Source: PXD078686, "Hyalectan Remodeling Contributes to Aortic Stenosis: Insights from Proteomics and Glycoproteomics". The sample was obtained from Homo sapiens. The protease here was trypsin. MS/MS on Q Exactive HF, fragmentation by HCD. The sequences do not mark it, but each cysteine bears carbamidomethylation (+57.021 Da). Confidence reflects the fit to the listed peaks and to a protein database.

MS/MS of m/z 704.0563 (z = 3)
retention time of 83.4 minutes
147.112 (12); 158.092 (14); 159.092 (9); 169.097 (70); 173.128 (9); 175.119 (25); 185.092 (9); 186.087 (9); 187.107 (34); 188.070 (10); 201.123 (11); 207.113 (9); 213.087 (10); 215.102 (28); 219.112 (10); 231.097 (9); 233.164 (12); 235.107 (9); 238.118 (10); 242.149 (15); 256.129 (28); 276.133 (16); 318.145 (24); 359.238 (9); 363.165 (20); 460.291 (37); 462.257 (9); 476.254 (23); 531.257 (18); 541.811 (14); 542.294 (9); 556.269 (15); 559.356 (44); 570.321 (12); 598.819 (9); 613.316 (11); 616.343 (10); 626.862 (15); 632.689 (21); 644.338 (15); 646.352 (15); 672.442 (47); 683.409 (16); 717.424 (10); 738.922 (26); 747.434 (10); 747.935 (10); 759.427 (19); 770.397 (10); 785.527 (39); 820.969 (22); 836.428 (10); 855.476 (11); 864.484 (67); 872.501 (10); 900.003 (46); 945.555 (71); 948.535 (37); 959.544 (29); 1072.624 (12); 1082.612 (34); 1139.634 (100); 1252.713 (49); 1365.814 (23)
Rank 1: VDPASFQLLGHCLLVTLAR, 99%
PTMs: only the fixed ones; Formula: C95H156N26O26S; Monoisotopic mass: 2109.1405 Da; Precursor mass error: +3.1 ppm; Bond coverage: 16 of 18; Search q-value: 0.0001; Precursor neutral mass: 2109.147 Da; Residues the ladder does not order: V1-D2, L17-A18
Marked peaks: 158.092 y1-NH3, 169.097 internal PA, 173.128 internal VT-CO, 175.119 y1, 185.092 internal DP-CO, 187.107 a2, 201.123 internal VT, 207.113 internal SF-CO, 213.087 internal DP, 215.102 b2, 235.107 internal SF, 238.118 internal PAS-H2O, 242.149 internal QL, 256.129 internal PAS, 276.133 internal FQ, 359.238 y3, 363.165 internal SFQ, 460.291 y4, 476.254 internal SFQL, 531.257 internal PASFQ, 541.811 y9++, 559.356 y5, 570.321 y10++, 626.862 y11++, 632.689 y17+++, 644.338 internal PASFQL, 672.442 y6, 683.409 y12++, 738.922 y13-NH3++, 747.434 y13++, 747.935 y13++ isotope, 785.527 y7, 820.969 y14++, 855.476 y15-H2O++, 864.484 y15++, 900.003 y16++, 945.555 y8, 948.535 y17++, 1082.612 y9, 1139.634 y10, 1252.713 y11, 1365.814 y12